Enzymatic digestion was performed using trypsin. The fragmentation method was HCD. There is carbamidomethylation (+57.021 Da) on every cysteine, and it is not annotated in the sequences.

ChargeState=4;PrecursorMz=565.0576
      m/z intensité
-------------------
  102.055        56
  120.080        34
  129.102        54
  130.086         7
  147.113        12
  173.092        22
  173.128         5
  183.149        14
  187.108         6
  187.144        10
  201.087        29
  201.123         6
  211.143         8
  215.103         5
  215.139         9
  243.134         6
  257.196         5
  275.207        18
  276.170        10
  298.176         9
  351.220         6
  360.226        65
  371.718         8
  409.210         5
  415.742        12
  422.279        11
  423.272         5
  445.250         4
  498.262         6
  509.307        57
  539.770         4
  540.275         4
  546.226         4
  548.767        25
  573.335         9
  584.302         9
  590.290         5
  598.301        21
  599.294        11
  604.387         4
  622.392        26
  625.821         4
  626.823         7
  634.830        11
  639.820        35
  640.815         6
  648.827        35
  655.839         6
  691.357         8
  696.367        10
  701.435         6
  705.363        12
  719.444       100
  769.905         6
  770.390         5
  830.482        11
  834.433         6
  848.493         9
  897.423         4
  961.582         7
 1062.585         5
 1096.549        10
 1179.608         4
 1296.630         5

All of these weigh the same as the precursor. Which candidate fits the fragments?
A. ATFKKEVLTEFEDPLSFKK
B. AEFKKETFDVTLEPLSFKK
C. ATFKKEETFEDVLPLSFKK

AEFKKETFDVTLEPLSFKK, choice B. Matching the b and y ions to the spectrum gives 9 for A, 16 for B and 10 for C.

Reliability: firm
Ion assignments: 147.113 (y1), 275.207 (y2), 422.279 (y3), 509.307 (y4), 622.392 (y5), 719.444 (y6), 360.226 (y6 2+), 848.493 (y7), 961.582 (y8), 201.087 (b2), 834.433 (b7), 548.767 (b9 2+), 598.301 (b10 2+), 1296.630 (b11), 648.827 (b11 2+), 705.363 (b12 2+), 129.102 (y1-H2O), 130.086 (y1-NH3), 257.196 (y2-H2O), 604.387 (y5-H2O), 701.435 (y6-H2O), 351.220 (y6-H2O 2+), 830.482 (y7-H2O), 415.742 (y7-H2O 2+), 409.210 (b7-NH3 2+), 539.770 (b9-H2O 2+), 639.820 (b11-H2O 2+), 696.367 (b12-H2O 2+), 173.092 (a2), 173.128 (int VT-CO), 183.149 (int PL-CO), 187.108 (int DV-CO), 187.144 (int TL-CO), 201.123 (int VT), 211.143 (int PL), 215.103 (int DV), 215.139 (int TL), 243.134 (int LE), 276.170 (int FK), 298.176 (int PLS), 573.335 (int PLSFK), 102.055 (imm(E)), 120.080 (imm(F)), 540.275 (b9-H2O 2+ isotope)